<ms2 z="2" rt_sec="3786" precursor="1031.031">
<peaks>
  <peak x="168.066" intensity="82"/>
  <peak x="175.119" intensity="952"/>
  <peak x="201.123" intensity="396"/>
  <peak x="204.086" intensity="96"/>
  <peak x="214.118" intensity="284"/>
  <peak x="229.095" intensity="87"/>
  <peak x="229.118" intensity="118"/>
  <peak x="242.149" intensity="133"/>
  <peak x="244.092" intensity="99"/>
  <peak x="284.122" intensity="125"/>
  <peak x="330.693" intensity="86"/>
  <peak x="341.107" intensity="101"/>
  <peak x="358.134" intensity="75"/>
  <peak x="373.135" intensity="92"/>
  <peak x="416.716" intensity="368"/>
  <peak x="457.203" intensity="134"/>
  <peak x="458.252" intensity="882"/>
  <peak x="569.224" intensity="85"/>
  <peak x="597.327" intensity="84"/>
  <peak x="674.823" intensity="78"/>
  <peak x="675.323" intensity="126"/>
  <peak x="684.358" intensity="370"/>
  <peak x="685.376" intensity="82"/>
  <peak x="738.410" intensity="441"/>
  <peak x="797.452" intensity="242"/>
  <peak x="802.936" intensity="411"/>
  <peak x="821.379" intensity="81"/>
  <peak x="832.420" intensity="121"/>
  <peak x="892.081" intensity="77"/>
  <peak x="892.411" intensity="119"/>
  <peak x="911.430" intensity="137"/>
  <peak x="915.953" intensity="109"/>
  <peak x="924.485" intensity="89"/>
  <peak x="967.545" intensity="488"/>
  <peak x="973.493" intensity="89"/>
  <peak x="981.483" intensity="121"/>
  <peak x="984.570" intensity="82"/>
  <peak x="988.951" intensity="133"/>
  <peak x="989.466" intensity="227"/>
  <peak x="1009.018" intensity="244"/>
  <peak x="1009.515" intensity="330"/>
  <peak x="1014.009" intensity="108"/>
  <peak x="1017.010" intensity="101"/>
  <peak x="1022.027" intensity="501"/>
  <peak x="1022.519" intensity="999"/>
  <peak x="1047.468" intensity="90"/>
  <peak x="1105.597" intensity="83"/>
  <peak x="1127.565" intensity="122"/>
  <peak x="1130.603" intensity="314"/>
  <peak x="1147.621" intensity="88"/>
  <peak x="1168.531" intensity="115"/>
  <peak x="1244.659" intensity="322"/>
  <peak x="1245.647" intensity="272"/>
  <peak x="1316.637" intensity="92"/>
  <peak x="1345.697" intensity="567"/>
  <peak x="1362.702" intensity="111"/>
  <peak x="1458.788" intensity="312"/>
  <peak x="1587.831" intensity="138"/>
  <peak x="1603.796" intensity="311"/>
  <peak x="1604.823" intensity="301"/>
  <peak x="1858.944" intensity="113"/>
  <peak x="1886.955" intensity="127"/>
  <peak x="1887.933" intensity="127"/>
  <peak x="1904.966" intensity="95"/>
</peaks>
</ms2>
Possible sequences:
#1 VNNEELTNYGLISRPWR, probability 0.99
PTMs: none
Elemental formula: C91H141N27O28
Monoisotopic mass: 2060.0439 Da
Backbone bonds with an ion: 9 of 16
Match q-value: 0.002
Protein: Ferric-chelate reductase 1 (DPMN_083822, A0A9D3Y9H5)
Residues: 321-337
Precursor neutral mass: 2060.047 Da
Residues whose order the peaks leave open: N3-E4, T7-N8, G10-R14, P15-W16
Ions assigned:
175.119	y1
201.123	int IS
214.118	b2
229.095	int NN
244.092	int NE
358.134	int NNE
373.135	int NEE
457.203	b4
458.252	y3
569.224	b5-17
597.327	y4-17
684.358	y5-17
738.410	y12^2+
797.452	y6-17
802.936	y13^2+
915.953	y15-17^2+
924.485	y15^2+
967.545	y8-17
981.483	y16^2+
984.570	y8
1022.027	prec-18^2+
1022.519	prec-17^2+
1130.603	y9-17
1147.621	y9
1244.659	y10-17
1345.697	y11-17
1362.702	y11
1458.788	y12-17
1587.831	y13-17
1603.796	b14
1604.823	y13
1858.944	a16
1886.955	b16

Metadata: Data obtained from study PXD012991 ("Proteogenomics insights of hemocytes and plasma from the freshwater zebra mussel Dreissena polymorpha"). The analysed material came from Dreissena polymorpha. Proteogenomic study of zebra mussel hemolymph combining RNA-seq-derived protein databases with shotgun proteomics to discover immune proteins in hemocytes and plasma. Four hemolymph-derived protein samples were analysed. Proteins were subjected to digestion with trypsin. The instrument in this experiment was Q Exactive.